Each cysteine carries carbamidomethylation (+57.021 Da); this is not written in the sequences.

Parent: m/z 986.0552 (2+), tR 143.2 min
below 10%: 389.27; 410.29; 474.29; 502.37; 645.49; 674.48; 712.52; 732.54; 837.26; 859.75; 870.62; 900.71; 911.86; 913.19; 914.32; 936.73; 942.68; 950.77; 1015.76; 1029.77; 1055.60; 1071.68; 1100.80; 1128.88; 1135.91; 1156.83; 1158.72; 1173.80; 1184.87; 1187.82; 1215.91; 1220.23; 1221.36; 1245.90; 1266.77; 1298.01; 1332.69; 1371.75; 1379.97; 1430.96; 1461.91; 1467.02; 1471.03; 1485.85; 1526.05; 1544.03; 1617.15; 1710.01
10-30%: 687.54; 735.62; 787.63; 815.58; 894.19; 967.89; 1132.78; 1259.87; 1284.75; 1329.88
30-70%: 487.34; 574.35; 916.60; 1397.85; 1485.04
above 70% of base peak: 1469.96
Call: AILGFPITEITQLSPGASR, 90%
Chemical formula: C89H147N23O27 | Calculated mass: 1970.0837 Da | Precursor error: +6.2 ppm | Matched intensity: 69% | Bonds covered: 13 of 18 | Measured neutral mass: 1970.096 Da
Peaks accounted for: 474.29 a5, 487.34 y5, 502.37 b5, 574.35 y6, 687.54 y7, 712.52 b7, 735.62 y14^2, 815.58 y8, 894.19 y17^2, 916.60 y9, 942.68 b9, 950.77 y18^2, 1029.77 y10, 1055.60 b10, 1156.83 b11, 1158.72 y11, 1259.87 y12, 1266.77 b12-H2O, 1284.75 b12, 1379.97 b13-H2O, 1397.85 b13, 1467.02 b14-H2O, 1469.96 y14, 1471.03 y14 isotope, 1485.04 b14, 1485.85 b14 isotope, 1617.15 y15, 1710.01 b17

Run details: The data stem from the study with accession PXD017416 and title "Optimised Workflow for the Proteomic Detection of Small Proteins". This sample is of Bacillus subtilis subsp. subtilis str. 168 origin. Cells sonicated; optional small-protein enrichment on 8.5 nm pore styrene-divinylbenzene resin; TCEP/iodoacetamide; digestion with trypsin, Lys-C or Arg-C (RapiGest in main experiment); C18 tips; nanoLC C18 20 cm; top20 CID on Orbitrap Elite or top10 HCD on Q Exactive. Experimental condition: strain: 168 trp+; material: cells; extract: trypsin digest; method: LTQ Orbitrap Elite, CID. The peptides result from digestion with trypsin. The method of fragmentation was CID. Fragments were measured at unit resolution, so match them within 0.5 m/z.